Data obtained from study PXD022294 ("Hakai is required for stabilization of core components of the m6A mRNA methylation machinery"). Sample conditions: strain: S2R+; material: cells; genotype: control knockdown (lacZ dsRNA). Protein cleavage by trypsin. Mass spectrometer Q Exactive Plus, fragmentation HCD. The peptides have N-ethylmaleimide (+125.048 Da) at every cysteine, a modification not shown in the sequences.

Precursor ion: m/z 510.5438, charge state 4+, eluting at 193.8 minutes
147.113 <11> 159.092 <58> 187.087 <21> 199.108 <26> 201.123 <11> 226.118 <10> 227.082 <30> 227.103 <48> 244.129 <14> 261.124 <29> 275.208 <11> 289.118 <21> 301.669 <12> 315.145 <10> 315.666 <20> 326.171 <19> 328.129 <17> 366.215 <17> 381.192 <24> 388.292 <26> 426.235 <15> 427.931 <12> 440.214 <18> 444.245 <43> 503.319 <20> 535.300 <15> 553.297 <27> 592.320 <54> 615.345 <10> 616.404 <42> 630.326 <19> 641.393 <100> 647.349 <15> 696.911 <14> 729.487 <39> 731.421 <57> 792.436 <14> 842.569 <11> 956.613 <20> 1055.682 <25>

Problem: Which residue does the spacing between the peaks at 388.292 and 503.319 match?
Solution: The residue mass of aspartate (D) is 115.027, which matches the gap of 115.027.

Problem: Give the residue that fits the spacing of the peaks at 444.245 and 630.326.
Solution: The gap amounts to 186.081; the matching residue is tryptophan (W) at residue mass 186.079.

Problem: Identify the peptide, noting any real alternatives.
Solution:
  DKTVWQPEVNILLDLKK [99%]

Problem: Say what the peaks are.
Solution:
ion	m/z
y11^2	641.393
W immonium	159.092
b2-17	227.103
b4	444.245
y5	616.404
y6	729.487
internal-PEVNI	553.297
y3	388.292
y9	1055.682
b5^2	315.666
y8	956.613
y4	503.319
b5	630.326
internal-PEV	326.171
internal-PEVN	440.214
b4-18	426.235
b2	244.129
y12-17^2	696.911
y11^3	427.931
y7	842.569
internal-TV	201.123
y1	147.113
y2	275.208
b2-18	226.118
internal-WQ	315.145

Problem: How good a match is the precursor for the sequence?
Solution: With a calculated m/z of 510.5438, the error comes to -0.1 ppm.

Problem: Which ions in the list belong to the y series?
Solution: y1, y2, y3, y4, y5, y6, y7, y8, y9 and y11.

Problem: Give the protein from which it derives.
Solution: Methionine--tRNA ligase, cytoplasmic (MetRS, A1ZBE9), residues 915 to 931.